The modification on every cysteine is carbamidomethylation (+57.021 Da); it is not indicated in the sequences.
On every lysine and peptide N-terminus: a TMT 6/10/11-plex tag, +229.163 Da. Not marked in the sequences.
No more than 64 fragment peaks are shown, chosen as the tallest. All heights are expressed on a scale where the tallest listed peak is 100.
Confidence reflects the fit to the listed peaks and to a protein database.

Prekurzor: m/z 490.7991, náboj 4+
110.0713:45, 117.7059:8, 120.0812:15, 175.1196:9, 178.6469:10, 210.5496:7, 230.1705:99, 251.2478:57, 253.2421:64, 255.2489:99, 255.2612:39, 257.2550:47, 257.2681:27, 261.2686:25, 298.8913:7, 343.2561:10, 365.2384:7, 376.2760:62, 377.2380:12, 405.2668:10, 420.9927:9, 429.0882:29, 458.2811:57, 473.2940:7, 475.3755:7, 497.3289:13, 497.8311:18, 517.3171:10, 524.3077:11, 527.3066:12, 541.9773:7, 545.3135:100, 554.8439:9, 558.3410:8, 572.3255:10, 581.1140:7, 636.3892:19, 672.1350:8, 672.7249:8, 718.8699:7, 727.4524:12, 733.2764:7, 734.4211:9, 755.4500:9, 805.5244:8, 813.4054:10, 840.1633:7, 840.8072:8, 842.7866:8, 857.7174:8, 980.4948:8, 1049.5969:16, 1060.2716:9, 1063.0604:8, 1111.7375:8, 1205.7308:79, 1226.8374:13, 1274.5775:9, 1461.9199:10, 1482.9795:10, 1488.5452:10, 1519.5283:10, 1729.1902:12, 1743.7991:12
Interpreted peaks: intact tag = 230.1705, b1 = 343.2561, y1 = 376.2760, b2 = 458.2811, y4^2+ = 497.3289, a3 = 517.3171, b3-18 = 527.3066, b3 = 545.3135, y5^2+ = 554.8439, y3 = 636.3892, a5 = 727.4524, b5 = 755.4500, y6 = 1205.7308
Leading candidate: LDSPLPDKPYK
Est. probability: 99%
Mods: only the fixed ones
Mass error: +1.2 ppm
Matched intensity: 37%
Bond coverage: 8 of 10
From protein: Cytochrome c oxidase subunit 4 (A0A3Q2GGP2)
Residues: 52-62
Species: Cyprinodon variegatus
Order not fixed by the main ion series: P4-L5, P9-Y10

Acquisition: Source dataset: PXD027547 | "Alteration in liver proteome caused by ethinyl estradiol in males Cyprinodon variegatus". The sample was prepared from Cyprinodon variegatus. Conditions of this sample: run type: fraction series; material: liver; sex: male; TMT mix: 5 ethinyl estradiol 100 ng/L pools and 5 solvent control (DMSO) pools; time: 7 days exposure. Digested with trypsin. Spectra from LTQ Orbitrap Elite.